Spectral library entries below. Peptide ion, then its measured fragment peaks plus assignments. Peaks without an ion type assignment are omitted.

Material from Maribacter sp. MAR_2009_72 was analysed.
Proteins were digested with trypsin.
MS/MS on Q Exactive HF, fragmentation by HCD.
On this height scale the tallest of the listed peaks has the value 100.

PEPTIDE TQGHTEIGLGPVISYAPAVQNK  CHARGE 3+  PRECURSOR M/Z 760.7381
mz = 1372.719; h = 4; ion = b14-H2O,
mz = 1190.619; h = 25; ion = b12,
mz = 1189.656; h = 3; ion = y11,
mz = 1162.620; h = 3; ion = a12,
mz = 1090.588; h = 26; ion = y10,
mz = 994.495; h = 70; ion = b10,
mz = 977.503; h = 69; ion = y9,
mz = 976.486; h = 11; ion = b10-H2O,
mz = 966.506; h = 4; ion = a10,
mz = 959.490; h = 3; ion = y9-H2O,
mz = 937.473; h = 41; ion = b9,
mz = 919.457; h = 10; ion = b9-H2O,
mz = 909.480; h = 5; ion = a9,
mz = 890.473; h = 30; ion = y8,
mz = 824.388; h = 19; ion = b8,
mz = 806.379; h = 5; ion = b8-H2O,
mz = 767.367; h = 17; ion = b7,
mz = 749.356; h = 5; ion = b7-H2O,
mz = 727.409; h = 45; ion = y7,
mz = 686.865; h = 5; ion = b14-H2O(2+),
mz = 656.372; h = 100; ion = y6,
mz = 654.284; h = 9; ion = b6,
mz = 643.859; h = 3; ion = y12(2+),
mz = 639.345; h = 10; ion = y6-NH3,
mz = 595.812; h = 14; ion = b12(2+),
mz = 586.807; h = 5; ion = b12-H2O(2+),
mz = 559.320; h = 5; ion = y5,
mz = 546.277; h = 13; ion = b11(2+),
mz = 525.240; h = 4; ion = b5,
mz = 510.271; h = 4; ion = int(PAVQN),
mz = 497.753; h = 7; ion = b10(2+),
mz = 488.743; h = 7; ion = b10-H2O(2+),
mz = 488.283; h = 11; ion = y4,
mz = 424.192; h = 3; ion = b4,
mz = 389.214; h = 15; ion = y3,
mz = 372.187; h = 12; ion = y3-NH3,
mz = 371.203; h = 9; ion = y3-H2O,
mz = 367.235; h = 4; ion = int(LGPV),
mz = 328.690; h = 8; ion = y6(2+),
mz = 310.213; h = 3; ion = int(PVI),
mz = 268.165; h = 6; ion = int(LGP),
mz = 261.156; h = 7; ion = y2,
mz = 254.150; h = 9; ion = int(GPV),
mz = 251.102; h = 5; ion = int(SY),
mz = 223.108; h = 5; ion = int(SY-CO),
mz = 201.123; h = 4; ion = int(IS),
mz = 197.129; h = 12; ion = int(PV),
mz = 169.134; h = 31; ion = int(PV-CO),
mz = 169.098; h = 5; ion = int(AP)
Match probability: 99%